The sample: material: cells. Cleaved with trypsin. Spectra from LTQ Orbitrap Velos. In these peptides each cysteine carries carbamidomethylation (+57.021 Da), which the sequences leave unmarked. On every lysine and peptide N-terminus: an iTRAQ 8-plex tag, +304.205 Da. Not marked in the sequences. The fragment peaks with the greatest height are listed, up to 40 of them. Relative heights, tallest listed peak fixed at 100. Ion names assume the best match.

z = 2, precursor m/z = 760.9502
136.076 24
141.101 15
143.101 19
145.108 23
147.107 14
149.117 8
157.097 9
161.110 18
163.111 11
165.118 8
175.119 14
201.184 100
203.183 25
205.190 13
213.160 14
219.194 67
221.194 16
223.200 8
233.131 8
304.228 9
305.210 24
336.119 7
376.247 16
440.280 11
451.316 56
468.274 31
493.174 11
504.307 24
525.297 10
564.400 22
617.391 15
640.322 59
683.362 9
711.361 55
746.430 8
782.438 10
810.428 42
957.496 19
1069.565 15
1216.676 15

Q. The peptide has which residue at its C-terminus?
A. Lysine (K)

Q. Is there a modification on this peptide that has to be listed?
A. No reportable modification.

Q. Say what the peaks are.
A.
  451.316 y1 +K
  564.400 y2 +L
  468.274 b1 +Y
  525.297 b2 +G
  640.322 b3 +D
  711.361 b4 +A
  810.428 b5 +V
  957.496 b6 +F
  440.280 a1
  683.362 a4
  782.438 a5
  136.076 imm. Y
  305.210 cleaved tag

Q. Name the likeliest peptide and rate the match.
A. YGDAVFLK [0.99]

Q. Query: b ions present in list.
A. b1, b2, b3, b4, b5 and b6.